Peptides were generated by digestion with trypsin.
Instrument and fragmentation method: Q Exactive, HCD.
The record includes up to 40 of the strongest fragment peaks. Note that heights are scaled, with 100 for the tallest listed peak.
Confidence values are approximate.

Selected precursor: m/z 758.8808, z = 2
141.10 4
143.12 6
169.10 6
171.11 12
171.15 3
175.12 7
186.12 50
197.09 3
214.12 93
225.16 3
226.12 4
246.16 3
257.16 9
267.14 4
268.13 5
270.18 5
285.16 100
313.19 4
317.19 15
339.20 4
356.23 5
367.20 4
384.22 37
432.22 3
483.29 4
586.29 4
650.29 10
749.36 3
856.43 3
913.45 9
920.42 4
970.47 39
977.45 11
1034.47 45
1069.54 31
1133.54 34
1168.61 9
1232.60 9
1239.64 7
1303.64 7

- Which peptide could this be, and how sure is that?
  NVAVVGGGNVAM[+15.9949]DAAR
Confidence: high, 99%

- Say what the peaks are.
  175.12 = y1, 246.16 = y2, 317.19 = y3, 432.22 = y4, 650.29 = y6, 749.36 = y7, 920.42 = y9, 977.45 = y10, 1034.47 = y11, 1133.54 = y12, 1232.60 = y13, 1303.64 = y14, 214.12 = b2, 285.16 = b3, 384.22 = b4, 483.29 = b5, 586.29 = y6-CH4SO, 856.43 = y9-CH4SO, 913.45 = y10-CH4SO, 970.47 = y11-CH4SO, 1069.54 = y12-CH4SO, 1168.61 = y13-CH4SO, 1239.64 = y14-CH4SO, 197.09 = b2-NH3, 267.14 = b3-H2O, 268.13 = b3-NH3, 367.20 = b4-NH3, 186.12 = a2, 257.16 = a3, 356.23 = a4, 143.12 = internal VA-CO, 171.11 = internal VA, 270.18 = internal VAV, 313.19 = internal VVGG

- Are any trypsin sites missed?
  No, none.

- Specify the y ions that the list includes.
  y1, y2, y3, y4, y6, y7, y9, y10, y11, y12, y13 and y14.

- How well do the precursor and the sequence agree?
  The theoretical value, m/z 758.8805, yields a relative error of +0.4 ppm.

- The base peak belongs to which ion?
  That peak, m/z 285.16, is b3: the first 3 residues (NVA), charge 1+.